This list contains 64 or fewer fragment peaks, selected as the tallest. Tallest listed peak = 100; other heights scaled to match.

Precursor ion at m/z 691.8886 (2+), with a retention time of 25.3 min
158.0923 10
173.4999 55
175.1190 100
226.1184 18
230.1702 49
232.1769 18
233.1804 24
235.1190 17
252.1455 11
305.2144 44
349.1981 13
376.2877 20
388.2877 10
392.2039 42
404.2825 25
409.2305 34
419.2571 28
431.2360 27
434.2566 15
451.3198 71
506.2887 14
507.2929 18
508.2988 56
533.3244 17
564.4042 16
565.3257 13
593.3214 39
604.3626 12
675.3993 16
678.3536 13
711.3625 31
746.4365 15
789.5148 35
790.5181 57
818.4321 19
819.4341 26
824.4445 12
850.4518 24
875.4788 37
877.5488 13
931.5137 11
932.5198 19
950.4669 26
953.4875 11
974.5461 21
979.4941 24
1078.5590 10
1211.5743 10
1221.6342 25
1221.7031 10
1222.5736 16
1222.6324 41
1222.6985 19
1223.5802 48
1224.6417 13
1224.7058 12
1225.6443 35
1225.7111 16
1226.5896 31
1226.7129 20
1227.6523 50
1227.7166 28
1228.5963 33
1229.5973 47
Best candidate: (tmtpro)-VEAAAEVPHR [99%]
Modified residues: a TMTpro tag on the N-terminus
Monoisotopic mass: 1381.7639 Da
Error: -0.9 ppm
Share of listed intensity explained: 29%
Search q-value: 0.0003
Observed mass: 1381.763 Da
Explained peaks: 158.0923: y1-NH3, 175.1190: y1, 305.2144: cleaved tag, 376.2877: a1, 392.2039: y3-NH3, 404.2825: b1, 409.2305: y3, 508.2988: y4, 533.3244: b2, 604.3626: b3, 675.3993: b4, 746.4365: b5, 850.4518: y8, 875.4788: b6, 974.5461: b7, 979.4941: y9

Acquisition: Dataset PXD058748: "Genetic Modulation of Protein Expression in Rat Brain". Sample source (organism): Rattus norvegicus. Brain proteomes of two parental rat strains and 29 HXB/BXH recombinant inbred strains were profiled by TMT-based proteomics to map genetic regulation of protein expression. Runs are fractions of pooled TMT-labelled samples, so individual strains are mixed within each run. The sample: material: whole brain. For digestion, trypsin was used. Instrument: Orbitrap Fusion (fragmentation by HCD).